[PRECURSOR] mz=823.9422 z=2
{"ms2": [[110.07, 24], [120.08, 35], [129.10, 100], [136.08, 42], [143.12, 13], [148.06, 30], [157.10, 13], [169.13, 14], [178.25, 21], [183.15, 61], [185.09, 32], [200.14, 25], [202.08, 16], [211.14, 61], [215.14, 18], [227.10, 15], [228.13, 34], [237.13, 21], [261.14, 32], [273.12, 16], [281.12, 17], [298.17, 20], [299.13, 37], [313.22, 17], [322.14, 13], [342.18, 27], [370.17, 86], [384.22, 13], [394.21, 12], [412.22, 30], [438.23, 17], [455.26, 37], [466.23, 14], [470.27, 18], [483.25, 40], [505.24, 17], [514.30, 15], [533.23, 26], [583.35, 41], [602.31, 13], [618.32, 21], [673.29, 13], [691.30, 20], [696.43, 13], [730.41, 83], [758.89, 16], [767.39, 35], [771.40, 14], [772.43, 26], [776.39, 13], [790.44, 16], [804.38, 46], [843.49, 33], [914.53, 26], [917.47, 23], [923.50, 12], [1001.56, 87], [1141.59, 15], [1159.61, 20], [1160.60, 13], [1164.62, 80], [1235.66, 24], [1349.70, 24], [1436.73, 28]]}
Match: LPSNAYSAIKNLGGLE 0.99
Modifications: none | Calculated mass: 1645.8675 Da | Matched intensity: 72% | Backbone bonds with an ion: 13 of 15 | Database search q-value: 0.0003 | From protein: Cathepsin F (CTSF, Q9UBX1) | Taxon: Homo sapiens | Measured neutral mass: 1645.870 Da | Order taken from the database: L12-G14
Annotation:
- imm(Y), 136.08
- y1, 148.06
- internal PS-28, 157.10
- a2, 183.15
- internal PS, 185.09
- internal NL-28, 200.14
- internal SN, 202.08
- b2, 211.14
- internal NL, 228.13
- y2, 261.14
- internal SNA, 273.12
- internal PSN-18, 281.12
- b3, 298.17
- internal PSN, 299.13
- internal AIK, 313.22
- internal AYS, 322.14
- internal NLGG, 342.18
- internal PSNA, 370.17
- a4, 384.22
- b4-18, 394.21
- b4, 412.22
- a5, 455.26
- b5-17, 466.23
- b5, 483.25
- internal PSNAY, 533.23
- y6, 602.31
- y7, 730.41
- y15-17^2, 758.89
- y15^2, 767.39
- a8, 776.39
- b8, 804.38
- y8, 843.49
- y9, 914.53
- b9, 917.47
- y10, 1001.56
- b11-18, 1141.59
- b11, 1159.61
- y11, 1164.62
- y12, 1235.66
- y13, 1349.70
- y14, 1436.73

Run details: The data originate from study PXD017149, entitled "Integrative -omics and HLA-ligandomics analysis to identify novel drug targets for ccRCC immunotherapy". Organism of origin: Homo sapiens. The sample: material: tumor tissue; clinical group: clear cell renal cell carcinoma; extract: HLA class II peptides (Tü39 and L243 immunoprecipitation). Protease digestion: not performed. Acquisition details: instrument LTQ Orbitrap, fragmentation HCD.